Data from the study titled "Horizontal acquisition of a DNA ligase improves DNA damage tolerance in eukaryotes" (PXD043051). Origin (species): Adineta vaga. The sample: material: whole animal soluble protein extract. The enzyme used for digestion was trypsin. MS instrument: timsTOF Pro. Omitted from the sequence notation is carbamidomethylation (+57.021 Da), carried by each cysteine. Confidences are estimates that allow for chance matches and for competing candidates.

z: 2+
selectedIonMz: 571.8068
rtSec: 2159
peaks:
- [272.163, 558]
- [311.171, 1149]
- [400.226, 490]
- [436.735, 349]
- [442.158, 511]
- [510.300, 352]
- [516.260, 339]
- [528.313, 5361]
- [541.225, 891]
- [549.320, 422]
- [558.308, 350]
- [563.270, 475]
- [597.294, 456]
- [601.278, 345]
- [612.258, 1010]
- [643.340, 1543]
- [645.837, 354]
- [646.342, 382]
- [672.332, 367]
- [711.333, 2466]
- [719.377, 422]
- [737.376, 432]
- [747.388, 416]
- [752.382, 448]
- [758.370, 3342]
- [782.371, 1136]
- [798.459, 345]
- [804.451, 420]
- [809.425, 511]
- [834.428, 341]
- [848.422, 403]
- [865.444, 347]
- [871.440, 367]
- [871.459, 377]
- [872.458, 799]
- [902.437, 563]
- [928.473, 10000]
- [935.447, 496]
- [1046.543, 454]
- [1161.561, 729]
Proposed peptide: TLGIDDPNVAK 99%
Modified residues: none | Matched intensity: 57% | Bond coverage: 5 of 10 | Order not shown by the fragments: T1-L2, P7-K11
Marked peaks: {"y5+": 528.313, "y6+": 643.340, "y7+": 758.370, "y8+": 871.459, "y9+": 928.473, "b3+": 272.163, "b6-H2O+": 597.294, "internal PNV": 311.171, "internal DDPN": 442.158}